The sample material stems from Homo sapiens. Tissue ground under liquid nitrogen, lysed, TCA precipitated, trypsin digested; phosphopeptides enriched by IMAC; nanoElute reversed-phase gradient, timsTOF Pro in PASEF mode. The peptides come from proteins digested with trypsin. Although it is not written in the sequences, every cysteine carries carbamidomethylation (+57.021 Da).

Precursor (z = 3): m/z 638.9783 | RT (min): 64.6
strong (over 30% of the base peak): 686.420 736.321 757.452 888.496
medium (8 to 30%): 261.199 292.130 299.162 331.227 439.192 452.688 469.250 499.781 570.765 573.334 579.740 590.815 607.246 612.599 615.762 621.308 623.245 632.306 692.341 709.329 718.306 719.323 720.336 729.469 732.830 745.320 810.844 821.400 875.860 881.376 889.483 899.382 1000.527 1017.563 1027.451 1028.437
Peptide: GHSPEDIYQMALNQALK (confidence 99%)
Modifications: none
Theoretical neutral mass: 1913.9305 Da
Cleavages seen: 8 of 16
Protein: L-amino-acid oxidase (IL4I1, Q96RQ9)
Location: 176-192
Species: Homo sapiens
Annotated peaks: internal-YQ 292.130 | y3 331.227 | y5 573.334 | b10++ 579.740 | b6 623.245 | y6 686.420 | b7-H2O 718.306 | b7 736.321 | y7 757.452 | b8-H2O 881.376 | y8 888.496 | b8 899.382 | b9 1027.451